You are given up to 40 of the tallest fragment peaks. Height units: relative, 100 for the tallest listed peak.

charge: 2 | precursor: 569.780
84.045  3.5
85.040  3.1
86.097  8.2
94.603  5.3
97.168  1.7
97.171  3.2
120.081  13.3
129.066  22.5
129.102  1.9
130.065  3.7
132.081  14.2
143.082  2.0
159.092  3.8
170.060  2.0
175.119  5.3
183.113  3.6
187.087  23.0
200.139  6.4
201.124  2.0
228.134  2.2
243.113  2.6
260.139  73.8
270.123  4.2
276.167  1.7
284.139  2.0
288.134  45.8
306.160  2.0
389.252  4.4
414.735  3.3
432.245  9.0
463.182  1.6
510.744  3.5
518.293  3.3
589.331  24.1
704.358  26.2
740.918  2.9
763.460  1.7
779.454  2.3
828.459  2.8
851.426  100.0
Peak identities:
y1: 175.12
y2: 276.17
y3: 389.25
y4: 518.29
y5: 589.33
y6: 704.36
y7: 851.43
b2: 288.13
y8-NH3^2+: 510.74
b2-H2O: 270.12
a2: 260.14
internal FDAE: 463.18
Imm-E-H2O: 84.05
Imm-L/I: 86.10
Imm-F: 120.08
Imm-W: 159.09
Peptide matches:
1. TWFDAEITR, probability 99%
Mods: none
Intensity explained: 72%
Bonds covered: 7 of 8
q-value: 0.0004
Observed mass: 1137.545 Da

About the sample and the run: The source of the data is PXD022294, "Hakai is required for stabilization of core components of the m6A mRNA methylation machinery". The sample is from Drosophila melanogaster. Digestion protease: trypsin. For these measurements the instrument was Q Exactive Plus and fragmentation was done by HCD.